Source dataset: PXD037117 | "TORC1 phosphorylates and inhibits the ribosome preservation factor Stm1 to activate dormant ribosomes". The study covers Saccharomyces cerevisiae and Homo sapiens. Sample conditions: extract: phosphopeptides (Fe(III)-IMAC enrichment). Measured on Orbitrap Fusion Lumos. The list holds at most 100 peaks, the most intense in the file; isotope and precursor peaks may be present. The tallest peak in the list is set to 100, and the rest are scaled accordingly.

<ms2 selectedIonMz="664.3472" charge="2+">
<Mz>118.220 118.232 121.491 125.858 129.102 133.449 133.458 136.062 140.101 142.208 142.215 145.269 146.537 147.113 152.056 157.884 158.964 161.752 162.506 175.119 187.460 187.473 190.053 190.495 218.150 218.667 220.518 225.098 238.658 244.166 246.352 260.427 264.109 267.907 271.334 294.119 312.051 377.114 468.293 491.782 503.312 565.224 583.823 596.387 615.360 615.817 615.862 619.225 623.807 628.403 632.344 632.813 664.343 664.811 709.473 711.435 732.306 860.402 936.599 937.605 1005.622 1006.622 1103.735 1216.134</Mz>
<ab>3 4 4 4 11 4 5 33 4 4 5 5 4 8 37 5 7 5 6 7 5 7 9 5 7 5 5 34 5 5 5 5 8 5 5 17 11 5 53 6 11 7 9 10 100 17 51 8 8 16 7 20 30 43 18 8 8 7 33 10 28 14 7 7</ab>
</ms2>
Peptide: SHS[+79.9663]NILKPPVR, 99%
Molecular formula: C55H95N18O18P
Intensity explained: 52%
Observed mass: 1326.680 Da
Order not shown by the fragments: S1-H2, N4-I5, P8-V10
Fragment matches:
y1	175.119
b2	225.098
b3-98	294.119
y4	468.293
y9-98^2+	503.312
y5	596.387
prec-98^2+	615.360
prec-98^2+ isotope	615.862
b5	619.225
prec^2+	664.343
y6	709.473
b6	732.306
b7	860.402
y8	936.599
y8 isotope	937.605
y9-98	1005.622
y9-98 isotope	1006.622